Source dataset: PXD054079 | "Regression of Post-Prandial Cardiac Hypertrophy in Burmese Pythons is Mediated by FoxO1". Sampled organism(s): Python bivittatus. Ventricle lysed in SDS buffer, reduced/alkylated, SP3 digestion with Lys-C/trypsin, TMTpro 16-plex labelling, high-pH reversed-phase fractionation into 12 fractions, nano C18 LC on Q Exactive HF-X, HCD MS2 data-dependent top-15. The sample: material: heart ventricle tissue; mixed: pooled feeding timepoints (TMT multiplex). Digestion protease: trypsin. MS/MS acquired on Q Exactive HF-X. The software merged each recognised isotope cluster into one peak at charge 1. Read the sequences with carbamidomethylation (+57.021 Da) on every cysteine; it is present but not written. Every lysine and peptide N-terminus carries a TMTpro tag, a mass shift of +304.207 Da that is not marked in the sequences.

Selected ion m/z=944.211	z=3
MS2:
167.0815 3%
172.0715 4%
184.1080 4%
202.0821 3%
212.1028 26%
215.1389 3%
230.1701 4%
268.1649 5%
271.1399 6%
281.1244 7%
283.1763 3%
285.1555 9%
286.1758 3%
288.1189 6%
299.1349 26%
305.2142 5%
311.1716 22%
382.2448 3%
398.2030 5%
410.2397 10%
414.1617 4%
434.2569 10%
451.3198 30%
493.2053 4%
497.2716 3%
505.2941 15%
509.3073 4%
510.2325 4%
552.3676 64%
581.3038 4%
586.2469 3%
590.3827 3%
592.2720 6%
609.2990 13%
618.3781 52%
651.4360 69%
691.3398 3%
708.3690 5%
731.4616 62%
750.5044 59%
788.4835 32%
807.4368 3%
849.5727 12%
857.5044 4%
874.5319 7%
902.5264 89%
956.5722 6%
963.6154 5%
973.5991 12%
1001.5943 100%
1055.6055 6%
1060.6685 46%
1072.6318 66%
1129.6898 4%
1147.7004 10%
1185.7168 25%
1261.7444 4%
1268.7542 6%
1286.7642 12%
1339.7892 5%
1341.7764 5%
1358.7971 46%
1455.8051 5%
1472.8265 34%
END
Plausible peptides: {"EALLGNVAITADPNSPNVVVTK": 0.99}
Formula: C113[13C]14H214N28[15N]4O39
Calculated mass: 2829.6097 Da
Backbone bonds with an ion: 20 of 21
Protein match: Rho GDP-dissociation inhibitor 1 (ARHGDIA, A0A9F2QWL1)
Protein positions: 53-74
Observed mass: 2829.611 Da
Order taken from the database: A11-D12
Assigned peaks: 1001.5943 (b7), 902.5264 (b6), 651.4360 (y3), 1072.6318 (b8), 552.3676 (y2), 731.4616 (b4), 750.5044 (y4), 618.3781 (b3), 1060.6685 (y7), 1358.7971 (y10), 1472.8265 (b12), 788.4835 (b5), 451.3198 (y1), 212.1028 (int. PN), 299.1349 (int. PNS), 1185.7168 (b9), 311.1716 (int. PNV), 505.2941 (b2), 609.2990 (int. PNSPNV), 1286.7642 (b10), 849.5727 (y5), 973.5991 (a7), 434.2569 (b1), 410.2397 (int. PNVV), 1147.7004 (y8), 285.1555 (int. LGN), 874.5319 (a6), 281.1244 (int. PNS-H2O), 1055.6055 (b8-NH3), 271.1399 (int. GNV), 288.1189 (int. TAD), 1268.7542 (b10-H2O), 398.2030 (int. SPNV), 963.6154 (y6), 1339.7892 (b11-H2O), 305.2142 (cleaved tag), 1341.7764 (y10-NH3), 268.1649 (int. AIT-H2O), 1455.8051 (b12-NH3), 510.2325 (int. PNSPN), 414.1617 (int. DPNS), 509.3073 (int. PNVVV), 172.0715 (int. GN), 1129.6898 (y8-H2O), 1261.7444 (y9), 184.1080 (int. PN-CO), 215.1389 (int. IT), 286.1758 (int. AIT), 202.0821 (int. NS), 590.3827 (a3)